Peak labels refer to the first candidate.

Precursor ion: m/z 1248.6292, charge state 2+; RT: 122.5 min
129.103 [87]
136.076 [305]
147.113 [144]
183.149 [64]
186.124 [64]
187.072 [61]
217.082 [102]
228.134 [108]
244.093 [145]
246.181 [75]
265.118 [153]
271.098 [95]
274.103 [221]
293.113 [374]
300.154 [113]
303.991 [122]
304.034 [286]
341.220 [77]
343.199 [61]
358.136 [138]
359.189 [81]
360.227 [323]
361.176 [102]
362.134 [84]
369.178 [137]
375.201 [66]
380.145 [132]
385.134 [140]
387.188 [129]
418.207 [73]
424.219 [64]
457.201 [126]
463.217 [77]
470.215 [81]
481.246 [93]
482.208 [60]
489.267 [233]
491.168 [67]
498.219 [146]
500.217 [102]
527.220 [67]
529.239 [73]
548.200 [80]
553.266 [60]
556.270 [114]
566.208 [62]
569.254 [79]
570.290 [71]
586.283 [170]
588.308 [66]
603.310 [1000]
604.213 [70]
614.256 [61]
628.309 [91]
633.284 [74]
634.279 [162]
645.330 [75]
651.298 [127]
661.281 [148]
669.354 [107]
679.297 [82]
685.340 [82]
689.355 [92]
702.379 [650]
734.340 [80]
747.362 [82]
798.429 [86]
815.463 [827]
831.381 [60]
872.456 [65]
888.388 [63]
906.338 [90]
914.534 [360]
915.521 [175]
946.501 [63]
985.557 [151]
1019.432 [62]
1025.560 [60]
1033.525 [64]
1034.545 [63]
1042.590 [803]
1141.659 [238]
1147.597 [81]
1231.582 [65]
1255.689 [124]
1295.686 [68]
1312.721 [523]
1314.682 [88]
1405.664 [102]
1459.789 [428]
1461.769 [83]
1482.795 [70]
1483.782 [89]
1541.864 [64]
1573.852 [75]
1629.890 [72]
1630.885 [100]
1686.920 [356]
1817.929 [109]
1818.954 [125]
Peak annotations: 147.113 y1 | 246.181 y2 | 360.227 y3 | 489.267 y4 | 603.310 y5 | 702.379 y6 | 815.463 y7 | 914.534 y8 | 1042.590 y10 | 1141.659 y11 | 1255.689 y12 | 1312.721 y13 | 1459.789 y14 | 1629.890 y16 | 1686.920 y17 | 293.113 b2 | 380.145 b3 | 566.208 b5 | 679.297 b6 | 129.103 y1-H2O | 343.199 y3-NH3 | 586.283 y5-NH3 | 798.429 y7-NH3 | 1025.560 y10-NH3 | 1295.686 y13-NH3 | 362.134 b3-H2O | 548.200 b5-H2O | 661.281 b6-H2O | 265.118 a2 | 651.298 a6 | 187.072 internal-EG | 217.082 internal-ES | 228.134 internal-GGL | 244.093 internal-NE | 274.103 internal-SEG | 300.154 internal-EGL | 341.220 internal-GAVL | 358.136 internal-NEN | 375.201 internal-GGLF | 387.188 internal-SEGL | 418.207 internal-FGNV | 457.201 internal-VNEN | 136.076 imm. Y | 1630.885 y16 M+1
Leading candidate: YESEGLMGGLFGNVGAVLVNENVK
P(correct): 0.99
Formula: C110H174N28O36S | Mass error: +2.9 ppm | Explained intensity: 66% | Bonds covered: 19 of 23 | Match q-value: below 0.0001

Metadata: Sample origin: Helicobacter cinaedi CCUG 18818 = ATCC BAA-847. Sample details: strain: ATCC BAA-847. The sample was digested using trypsin. Mass spectrometer: Q Exactive HF.